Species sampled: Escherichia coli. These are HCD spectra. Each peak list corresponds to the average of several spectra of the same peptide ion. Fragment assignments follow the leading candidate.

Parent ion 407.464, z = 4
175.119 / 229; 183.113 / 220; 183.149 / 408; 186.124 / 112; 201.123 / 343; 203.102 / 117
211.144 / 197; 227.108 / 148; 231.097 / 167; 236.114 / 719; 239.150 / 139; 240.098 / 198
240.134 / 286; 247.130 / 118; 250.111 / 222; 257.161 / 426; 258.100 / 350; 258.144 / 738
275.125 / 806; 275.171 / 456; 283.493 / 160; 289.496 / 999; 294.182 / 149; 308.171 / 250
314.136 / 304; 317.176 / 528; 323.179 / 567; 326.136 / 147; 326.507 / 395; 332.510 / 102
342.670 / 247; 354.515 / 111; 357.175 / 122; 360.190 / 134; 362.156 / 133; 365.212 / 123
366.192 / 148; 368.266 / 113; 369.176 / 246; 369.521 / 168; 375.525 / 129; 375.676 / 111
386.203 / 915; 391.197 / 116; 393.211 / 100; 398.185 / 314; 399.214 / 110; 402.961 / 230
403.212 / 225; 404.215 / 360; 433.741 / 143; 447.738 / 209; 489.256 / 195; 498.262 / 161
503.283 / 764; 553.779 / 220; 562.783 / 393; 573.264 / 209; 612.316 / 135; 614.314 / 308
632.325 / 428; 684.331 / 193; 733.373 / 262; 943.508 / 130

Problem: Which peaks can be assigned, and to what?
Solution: y2 +QK = 275.17, y3 +E = 404.22, y4 +V = 503.28, y5 +E = 632.33, y6 +T = 733.37, y8 +PL = 943.51, y11^4 +HGK = 317.18, b2 +HH = 275.13, b3 +S = 362.16, b4^2 +H = 250.11, b6 +GK = 684.33, b6^2 = 342.67, b7^2 +P = 391.20, b8^2 +L = 447.74, b9^2 +T = 498.26, b9^3 = 332.51, b10^2 +E = 562.78, b10^3 = 375.53, b11^2 +V = 612.32, y2-H2O = 257.16, y2-NH3 = 258.14, y3-H2O = 386.20, y5-H2O = 614.31, b9-H2O^2 = 489.26, b10-H2O^2 = 553.78, a2 = 247.13, p-H2O^4 = 402.96, PL-CO internal = 183.15, GK internal = 186.12, TE-CO internal = 203.10, PL internal = 211.14, TE internal = 231.10, HGK internal = 323.18, VEQ internal = 357.18, p-H2O^4 isotope = 403.21

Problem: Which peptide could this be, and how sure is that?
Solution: HHSHGKPLTEVEQK
Estimated confidence: very high, 99%